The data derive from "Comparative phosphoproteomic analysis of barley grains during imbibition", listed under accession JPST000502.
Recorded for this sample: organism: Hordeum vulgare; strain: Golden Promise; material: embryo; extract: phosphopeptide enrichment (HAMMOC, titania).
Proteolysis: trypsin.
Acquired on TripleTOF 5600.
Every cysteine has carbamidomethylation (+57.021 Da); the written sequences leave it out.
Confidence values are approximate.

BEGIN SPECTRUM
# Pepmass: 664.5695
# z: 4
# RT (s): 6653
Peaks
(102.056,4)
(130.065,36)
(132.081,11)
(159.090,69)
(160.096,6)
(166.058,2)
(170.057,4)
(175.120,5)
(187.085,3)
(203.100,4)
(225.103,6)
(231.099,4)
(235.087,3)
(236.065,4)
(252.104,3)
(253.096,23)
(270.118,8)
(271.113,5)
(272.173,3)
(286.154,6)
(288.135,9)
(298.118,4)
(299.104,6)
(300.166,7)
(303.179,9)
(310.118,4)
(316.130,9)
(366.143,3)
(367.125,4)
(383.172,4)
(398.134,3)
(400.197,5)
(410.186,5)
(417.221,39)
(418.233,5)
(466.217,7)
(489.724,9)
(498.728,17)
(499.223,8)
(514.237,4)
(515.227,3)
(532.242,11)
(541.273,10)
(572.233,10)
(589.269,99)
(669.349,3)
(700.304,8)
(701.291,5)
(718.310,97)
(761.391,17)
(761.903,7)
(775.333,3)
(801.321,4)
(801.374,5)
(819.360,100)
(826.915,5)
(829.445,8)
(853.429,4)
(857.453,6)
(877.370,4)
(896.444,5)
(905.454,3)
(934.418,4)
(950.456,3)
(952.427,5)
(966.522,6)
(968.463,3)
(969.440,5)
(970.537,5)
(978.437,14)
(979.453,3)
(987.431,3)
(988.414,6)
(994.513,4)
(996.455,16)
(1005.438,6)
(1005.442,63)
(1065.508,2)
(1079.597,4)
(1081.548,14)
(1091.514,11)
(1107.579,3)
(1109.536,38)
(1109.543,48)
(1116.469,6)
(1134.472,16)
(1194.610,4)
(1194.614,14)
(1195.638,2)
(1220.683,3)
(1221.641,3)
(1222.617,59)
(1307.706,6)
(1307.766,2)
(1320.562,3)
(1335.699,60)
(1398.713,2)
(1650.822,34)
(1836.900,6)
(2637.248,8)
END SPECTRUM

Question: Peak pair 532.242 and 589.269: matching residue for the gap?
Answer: The gap equals 57.027 and corresponds to glycine (G), which has a residue mass of 57.021.

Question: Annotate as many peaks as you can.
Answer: 175.120 y(1), 303.179 y(2), 417.221 y(3), 532.242 y(4), 589.269 y(5), 718.310 y(6), 819.360 y(7), 410.186 y(7)^2+, 1005.438 y(8), 1134.472 y(9), 1320.562 y(10), 253.096 b(2), 310.118 b(3), 996.455 b(10), 498.728 b(10)^2+, 1109.536 b(11), 1222.617 b(12), 1335.699 b(13), 761.391 b(14)^2+, 1650.822 b(15), 1836.900 b(16), 286.154 y(2)-NH3, 400.197 y(3)-NH3, 514.237 y(4)-H2O, 515.227 y(4)-NH3, 572.233 y(5)-NH3, 700.304 y(6)-H2O, 701.291 y(6)-NH3, 987.431 y(8)-H2O, 988.414 y(8)-NH3, 1116.469 y(9)-H2O, 235.087 b(2)-H2O, 978.437 b(10)-H2O, 489.724 b(10)-H2O^2+, 1091.514 b(11)-H2O, 1194.614 a(12), 1307.706 a(13), 231.099 int(TE), 288.135 int(WT), 298.118 int(WE-H2O), 316.130 int(WE), 102.056 immonium E, 159.090 immonium W, 160.096 immonium W isotope

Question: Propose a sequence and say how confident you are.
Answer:
#1 DHGGVRDGTTLILWEWTEGDNQR	99%

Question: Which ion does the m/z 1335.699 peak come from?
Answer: m/z 1335.699 is identified as b(13), representing the first 13 residues (DHGGVRDGTTLIL), charge 1+.